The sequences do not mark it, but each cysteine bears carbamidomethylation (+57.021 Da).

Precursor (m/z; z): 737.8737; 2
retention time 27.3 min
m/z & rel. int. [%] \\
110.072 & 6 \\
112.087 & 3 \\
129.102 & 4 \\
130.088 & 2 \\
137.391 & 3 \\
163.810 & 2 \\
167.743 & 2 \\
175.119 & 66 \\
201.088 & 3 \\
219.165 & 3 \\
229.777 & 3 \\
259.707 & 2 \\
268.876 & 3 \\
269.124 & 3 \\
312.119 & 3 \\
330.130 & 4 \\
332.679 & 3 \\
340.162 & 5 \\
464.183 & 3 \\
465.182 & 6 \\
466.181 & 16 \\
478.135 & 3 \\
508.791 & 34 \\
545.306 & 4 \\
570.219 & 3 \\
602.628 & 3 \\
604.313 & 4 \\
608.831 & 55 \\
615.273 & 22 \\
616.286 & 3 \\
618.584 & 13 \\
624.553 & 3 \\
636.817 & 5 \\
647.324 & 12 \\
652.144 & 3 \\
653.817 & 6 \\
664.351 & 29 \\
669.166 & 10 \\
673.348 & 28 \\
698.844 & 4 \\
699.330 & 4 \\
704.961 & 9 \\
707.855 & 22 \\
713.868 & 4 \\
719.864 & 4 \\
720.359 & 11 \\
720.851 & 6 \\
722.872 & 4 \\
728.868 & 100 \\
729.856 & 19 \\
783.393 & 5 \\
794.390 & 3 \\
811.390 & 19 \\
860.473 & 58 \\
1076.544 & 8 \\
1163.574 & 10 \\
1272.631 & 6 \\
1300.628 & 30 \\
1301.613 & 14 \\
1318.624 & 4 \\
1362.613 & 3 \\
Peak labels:
mz,ion
175.119,y1
664.351,y6
332.679,y6++
860.473,y8
508.791,y9++
608.831,y11++
673.348,y12++
330.130,b3
615.273,b5
811.390,b7
1076.544,b10
1163.574,b11
1300.628,b12
647.324,y6-NH3
312.119,b3-H2O
1272.631,a12
728.868,parent-H2O++
201.088,internal EA
110.072,immonium H
112.087,immonium R-NH3
Putative peptide: EEAERPVPPASHR (99%)
PTMs: none
Monoisotopic mass: 1473.7324 Da
Bonds covered: 9 of 12
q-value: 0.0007
Organism: Mus musculus

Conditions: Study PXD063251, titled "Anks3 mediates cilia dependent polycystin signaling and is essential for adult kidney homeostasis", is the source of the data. The sample material stems from Mus musculus. Experimental condition: strain: Pkd1 flox/flox; Pax8rtTA; TetOCre; material: primary kidney cell culture; extract: anti-Anks3 immunoprecipitate, 75 kDa gel band. The peptides result from digestion with trypsin. Mass spectrometer: Q Exactive Plus.